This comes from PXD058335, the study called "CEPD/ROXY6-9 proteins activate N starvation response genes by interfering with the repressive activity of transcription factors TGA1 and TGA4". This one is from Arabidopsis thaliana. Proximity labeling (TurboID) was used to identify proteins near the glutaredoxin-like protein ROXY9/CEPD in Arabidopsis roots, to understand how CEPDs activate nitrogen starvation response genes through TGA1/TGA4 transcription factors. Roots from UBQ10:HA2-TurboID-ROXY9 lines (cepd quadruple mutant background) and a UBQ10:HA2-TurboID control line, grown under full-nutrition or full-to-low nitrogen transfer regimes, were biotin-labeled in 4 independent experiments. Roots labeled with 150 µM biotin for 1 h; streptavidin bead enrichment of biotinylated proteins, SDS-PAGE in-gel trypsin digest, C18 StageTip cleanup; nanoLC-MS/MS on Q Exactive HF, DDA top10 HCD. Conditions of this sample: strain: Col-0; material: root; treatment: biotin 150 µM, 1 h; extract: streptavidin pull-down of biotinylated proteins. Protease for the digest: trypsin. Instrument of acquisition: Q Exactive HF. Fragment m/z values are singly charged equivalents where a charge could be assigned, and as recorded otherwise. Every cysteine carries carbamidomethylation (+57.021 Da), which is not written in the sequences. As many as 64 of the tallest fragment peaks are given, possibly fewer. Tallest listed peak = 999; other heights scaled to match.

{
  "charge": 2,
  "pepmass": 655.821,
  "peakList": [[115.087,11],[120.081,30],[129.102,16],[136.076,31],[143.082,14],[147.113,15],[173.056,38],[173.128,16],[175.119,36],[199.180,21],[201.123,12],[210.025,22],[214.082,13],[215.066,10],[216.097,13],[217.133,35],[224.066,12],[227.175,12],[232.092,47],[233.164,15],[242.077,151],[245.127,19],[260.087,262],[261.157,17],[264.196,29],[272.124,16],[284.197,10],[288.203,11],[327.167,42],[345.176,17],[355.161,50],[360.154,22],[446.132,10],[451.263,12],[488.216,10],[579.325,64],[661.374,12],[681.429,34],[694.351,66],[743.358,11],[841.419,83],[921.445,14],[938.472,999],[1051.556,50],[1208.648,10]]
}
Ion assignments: y1 at 175.119, y2 at 288.203, y3 at 451.263, y4 at 579.325, y5 at 694.351, y6 at 841.419, y7 at 938.472, y8 at 1051.556, b2 at 173.056, b3 at 260.087, y7-NH3 at 921.445, b3-H2O at 242.077, b4-H2O at 355.161, a3 at 232.092, internal SL-CO at 173.128, internal SL at 201.123, internal PF-CO at 217.133, internal PF at 245.127, internal PFD at 360.154, internal PFDQ at 488.216, imm(F) at 120.081, imm(Y) at 136.076
Peptide candidates:
- DGSLPFDQYLR (prob. 0.99)
Mods: none
Elemental formula: C59H87N15O19
Intensity explained: 84%
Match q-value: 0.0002
Organism: Arabidopsis thaliana
Neutral mass: 1309.627 Da